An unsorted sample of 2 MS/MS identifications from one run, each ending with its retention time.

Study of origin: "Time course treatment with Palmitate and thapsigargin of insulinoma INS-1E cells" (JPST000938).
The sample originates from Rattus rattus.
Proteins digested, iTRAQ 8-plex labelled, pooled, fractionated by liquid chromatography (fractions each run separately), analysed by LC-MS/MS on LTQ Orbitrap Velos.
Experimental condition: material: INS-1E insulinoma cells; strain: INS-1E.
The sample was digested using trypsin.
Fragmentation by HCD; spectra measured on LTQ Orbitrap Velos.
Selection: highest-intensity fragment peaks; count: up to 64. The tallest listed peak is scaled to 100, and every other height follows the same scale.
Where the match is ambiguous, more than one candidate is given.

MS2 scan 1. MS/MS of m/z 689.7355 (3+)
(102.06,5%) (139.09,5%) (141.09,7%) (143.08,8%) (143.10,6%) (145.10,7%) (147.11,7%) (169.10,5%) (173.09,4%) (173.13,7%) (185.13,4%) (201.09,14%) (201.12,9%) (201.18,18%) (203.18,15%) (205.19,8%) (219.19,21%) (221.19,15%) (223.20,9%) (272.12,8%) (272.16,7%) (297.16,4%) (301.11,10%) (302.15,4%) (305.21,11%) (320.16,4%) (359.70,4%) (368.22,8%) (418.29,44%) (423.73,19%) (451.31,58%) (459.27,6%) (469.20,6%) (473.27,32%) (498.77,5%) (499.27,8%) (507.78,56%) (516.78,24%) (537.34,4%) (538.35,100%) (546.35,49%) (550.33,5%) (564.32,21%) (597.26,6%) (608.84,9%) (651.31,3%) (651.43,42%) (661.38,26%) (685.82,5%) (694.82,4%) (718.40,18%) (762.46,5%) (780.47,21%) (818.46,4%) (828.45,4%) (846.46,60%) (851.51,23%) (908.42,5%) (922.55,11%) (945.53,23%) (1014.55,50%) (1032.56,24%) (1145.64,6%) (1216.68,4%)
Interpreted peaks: {"y1+ +K[iTRAQ8plex]": 451.31, "y2+ +S": 538.35, "y3+ +L": 651.43, "y4+ +E": 780.47, "y5+ +A": 851.51, "y6+ +A": 922.55, "b1+ +[iTRAQ8plex]-L": 418.29, "b2+ +Q": 546.35, "b3+ +N[Deamidated]": 661.38, "b4+ +G": 718.40, "b5+ +Q": 846.46, "b6+ +V": 945.53, "b7+ +S": 1032.56, "b8+ +L": 1145.64, "b9+ +A": 1216.68, "y4-H2O+": 762.46, "b5-H2O+": 828.45, "b7-H2O+": 1014.55, "a5+": 818.46, "int AA": 143.08, "int AE-CO": 173.09, "int SL-CO": 173.13, "int LA": 185.13, "int AE": 201.09, "int SL": 201.12, "int AAE": 272.12, "int SLA": 272.16, "int QN[Deamidated]G": 301.11, "Imm-E": 102.06, "intact tag": 305.21}
Ranked matches:
1. [iTRAQ8plex]-LQN[Deamidated]GQVSLAAELSK[iTRAQ8plex] (confidence 99%)
RT: 49.5 min

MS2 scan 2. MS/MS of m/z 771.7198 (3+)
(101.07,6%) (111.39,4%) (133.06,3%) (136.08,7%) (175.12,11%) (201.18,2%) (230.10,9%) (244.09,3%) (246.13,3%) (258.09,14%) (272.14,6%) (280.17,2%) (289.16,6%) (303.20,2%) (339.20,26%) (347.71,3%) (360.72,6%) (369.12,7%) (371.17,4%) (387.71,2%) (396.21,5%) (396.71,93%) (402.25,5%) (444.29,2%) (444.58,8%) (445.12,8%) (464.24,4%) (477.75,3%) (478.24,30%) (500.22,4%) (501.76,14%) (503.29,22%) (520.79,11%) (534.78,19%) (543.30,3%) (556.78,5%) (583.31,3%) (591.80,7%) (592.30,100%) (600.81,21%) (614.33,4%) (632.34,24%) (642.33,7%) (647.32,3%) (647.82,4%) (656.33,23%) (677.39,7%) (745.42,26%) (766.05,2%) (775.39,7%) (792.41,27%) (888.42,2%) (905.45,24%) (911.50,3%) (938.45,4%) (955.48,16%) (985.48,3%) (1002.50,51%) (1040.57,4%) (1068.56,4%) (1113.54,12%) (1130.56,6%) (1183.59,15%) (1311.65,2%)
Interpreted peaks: {"y1+ +R": 175.12, "y2+ +N": 289.16, "y3+ +I": 402.25, "y4+ +T": 503.29, "y5+ +E": 632.34, "y6+ +L": 745.42, "y7+ +C[Carbamidomethyl]": 905.45, "y8+ +P": 1002.50, "y8++": 501.76, "y9+ +Q": 1130.56, "b3+ +[iTRAQ8plex]-RTD": 677.39, "b3++": 339.20, "b4+ +D": 792.41, "b4++": 396.71, "b5+ +Y": 955.48, "b5++": 478.24, "b6+ +L": 1068.56, "b6++": 534.78, "b7+ +D": 1183.59, "b7++": 592.30, "b8+ +Q": 1311.65, "b8++": 656.33, "y2-NH3+": 272.14, "y5-H2O+": 614.33, "y7-NH3+": 888.42, "y8-NH3+": 985.48, "y9-NH3+": 1113.54, "y9-H2O++": 556.78, "b4-NH3+": 775.39, "b4-H2O++": 387.71, "b5-NH3+": 938.45, "b8-H2O++": 647.32, "b8-NH3++": 647.82, "a6+": 1040.57, "precursor-NH3+++": 766.05, "int PC[Carbamidomethyl]-CO": 230.10, "int DQ": 244.09, "int PC[Carbamidomethyl]": 258.09, "int PC[Carbamidomethyl]L": 371.17, "int PC[Carbamidomethyl]LE": 500.22, "Imm-Q": 101.07, "Imm-Y": 136.08}
Ranked matches:
1. [iTRAQ8plex]-RTDDYLDQPC[Carbamidomethyl]LETINR (confidence 99%)
RT: 43.0 min